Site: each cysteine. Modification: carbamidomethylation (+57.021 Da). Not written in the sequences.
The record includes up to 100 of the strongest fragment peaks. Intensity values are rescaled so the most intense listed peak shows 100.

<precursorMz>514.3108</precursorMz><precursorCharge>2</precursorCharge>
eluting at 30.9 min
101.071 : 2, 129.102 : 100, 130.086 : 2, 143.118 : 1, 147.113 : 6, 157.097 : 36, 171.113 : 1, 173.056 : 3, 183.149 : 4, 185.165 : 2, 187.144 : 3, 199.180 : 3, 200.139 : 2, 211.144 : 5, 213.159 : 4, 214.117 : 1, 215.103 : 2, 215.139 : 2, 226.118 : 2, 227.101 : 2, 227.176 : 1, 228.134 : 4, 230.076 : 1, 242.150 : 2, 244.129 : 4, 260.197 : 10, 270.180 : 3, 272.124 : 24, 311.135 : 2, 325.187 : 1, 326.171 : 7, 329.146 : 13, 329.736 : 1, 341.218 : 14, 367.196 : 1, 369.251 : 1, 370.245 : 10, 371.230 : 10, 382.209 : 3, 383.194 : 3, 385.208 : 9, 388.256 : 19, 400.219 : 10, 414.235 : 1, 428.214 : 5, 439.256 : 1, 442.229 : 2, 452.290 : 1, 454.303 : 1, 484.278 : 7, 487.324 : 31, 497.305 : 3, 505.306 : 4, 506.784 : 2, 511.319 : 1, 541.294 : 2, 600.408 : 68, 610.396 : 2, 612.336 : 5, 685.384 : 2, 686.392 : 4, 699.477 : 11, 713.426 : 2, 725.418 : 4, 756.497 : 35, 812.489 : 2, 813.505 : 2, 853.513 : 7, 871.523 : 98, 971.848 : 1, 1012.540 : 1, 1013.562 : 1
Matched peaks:
147.113,y1
260.197,y2
388.256,y3
487.324,y4
600.408,y5
699.477,y6
756.497,y7
871.523,y8
157.097,b2
272.124,b3
329.146,b4
428.214,b5
541.294,b6
130.086,y1-NH3
370.245,y3-H2O
371.230,y3-NH3
311.135,b4-H2O
129.102,a2
244.129,a3
400.219,a5
505.306,precursor-H2O^2
173.056,int N[Deamidated]G
185.165,int VL-CO
200.139,int VQ-CO
213.159,int VL
215.103,int VN[Deamidated]
228.134,int VQ
242.150,int QL
270.180,int GVL
341.218,int LVQ
369.251,int GVLV
385.208,int N[Deamidated]GVL
454.303,int LVQL
101.071,Q immonium
Call: GVN[Deamidated]GVLVQLK (prob. 0.99)
Formula: C46H82N12O14
Error: -0.3 ppm
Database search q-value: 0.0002
Species: Ferrimicrobium acidiphilum
Precursor neutral mass: 1026.607 Da

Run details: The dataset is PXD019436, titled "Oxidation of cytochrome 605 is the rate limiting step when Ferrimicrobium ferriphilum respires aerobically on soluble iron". Sample organism: Ferrimicrobium acidiphilum DSM 19497. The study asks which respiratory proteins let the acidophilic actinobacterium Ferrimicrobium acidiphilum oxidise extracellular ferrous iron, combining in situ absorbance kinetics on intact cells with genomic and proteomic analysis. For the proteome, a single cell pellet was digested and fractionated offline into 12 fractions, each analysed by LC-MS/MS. Sample details: strain: DSM 19497; material: cells. Cleavage enzyme: trypsin. The spectra come from Orbitrap Fusion, and fragmentation was by HCD.